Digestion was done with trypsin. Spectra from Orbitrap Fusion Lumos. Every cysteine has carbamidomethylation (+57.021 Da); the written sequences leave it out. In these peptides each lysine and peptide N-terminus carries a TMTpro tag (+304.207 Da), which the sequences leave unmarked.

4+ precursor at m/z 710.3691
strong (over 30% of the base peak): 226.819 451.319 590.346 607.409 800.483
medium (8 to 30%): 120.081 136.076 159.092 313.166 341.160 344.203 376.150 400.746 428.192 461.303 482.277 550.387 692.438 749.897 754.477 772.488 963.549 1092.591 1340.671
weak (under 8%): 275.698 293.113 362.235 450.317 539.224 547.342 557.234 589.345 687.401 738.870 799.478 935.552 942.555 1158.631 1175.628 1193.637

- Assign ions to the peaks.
  y1 +K 451.319
y2 +V 550.387
y2²⁺ 275.698
y3 +G 607.409
y4 +F 754.477
y6 +ST 942.555
y8 +SE 1158.631
y11²⁺ +PGW 749.897
b1 +G 362.235
b2 +V 461.303
b3 +E 590.346
b4 +P 687.401
b5 +I 800.483
b6 +Y 963.549
b7 +E 1092.591
b8 +T 1193.637
b9 +M(+15.99) 1340.671
b8-H2O 1175.628
a5 772.488
a6 935.552
internal-YE 293.113
internal-PGW 341.160
internal-PGWS 428.192
internal-PGWSE 557.234
immonium F 120.081
immonium Y 136.076
immonium W 159.092

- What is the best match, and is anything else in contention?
  GVEPIYETM(+15.99)PGWSESTFGVK 99%

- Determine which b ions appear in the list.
  b1, b2, b3, b4, b5, b6, b7, b8 and b9.

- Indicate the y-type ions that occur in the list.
  y1, y2, y3, y4, y6, y8 and y11.